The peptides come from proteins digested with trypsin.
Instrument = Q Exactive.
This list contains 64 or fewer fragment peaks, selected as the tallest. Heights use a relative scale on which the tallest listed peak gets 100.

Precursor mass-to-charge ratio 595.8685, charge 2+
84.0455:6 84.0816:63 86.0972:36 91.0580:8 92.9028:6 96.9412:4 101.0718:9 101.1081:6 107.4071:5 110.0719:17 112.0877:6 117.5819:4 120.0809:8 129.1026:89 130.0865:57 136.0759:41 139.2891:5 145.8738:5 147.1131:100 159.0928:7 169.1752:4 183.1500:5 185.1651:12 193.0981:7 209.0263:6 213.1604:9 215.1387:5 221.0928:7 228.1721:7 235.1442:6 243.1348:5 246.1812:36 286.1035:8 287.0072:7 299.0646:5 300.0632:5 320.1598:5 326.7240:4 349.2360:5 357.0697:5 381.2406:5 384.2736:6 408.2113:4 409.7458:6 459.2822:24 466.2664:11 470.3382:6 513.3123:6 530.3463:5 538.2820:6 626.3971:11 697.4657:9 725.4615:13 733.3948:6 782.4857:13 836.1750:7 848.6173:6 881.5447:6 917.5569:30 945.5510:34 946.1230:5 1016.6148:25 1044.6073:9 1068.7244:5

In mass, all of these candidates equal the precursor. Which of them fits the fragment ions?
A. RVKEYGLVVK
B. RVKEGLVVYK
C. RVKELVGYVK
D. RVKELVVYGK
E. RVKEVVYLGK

Option C.

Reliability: confident
Peak identities: y_1 (147.1131); y_2 (246.1812); y_4 (466.2664); b_3 (384.2736); b_4 (513.3123); b_5 (626.3971); b_6 (725.4615); b_7 (782.4857); b_8 (945.5510); b_9 (1044.6073); y_1-H2O (129.1026); y_1-NH3 (130.0865); y_2-H2O (228.1721); y_8-H2O (917.5569); y_8-H2O++ (459.2822); y_9-H2O (1016.6148); int LV-CO (185.1651); int GY-CO (193.0981); int LV (213.1604); int EL-CO (215.1387); int GY (221.0928); int EL (243.1348); int VGY (320.1598); Imm-E-H2O (84.0455); Imm-K-NH3 (84.0816); Imm-L/I (86.0972); Imm-K (101.1081); Imm-R-NH3 (112.0877); Imm-Y (136.0759)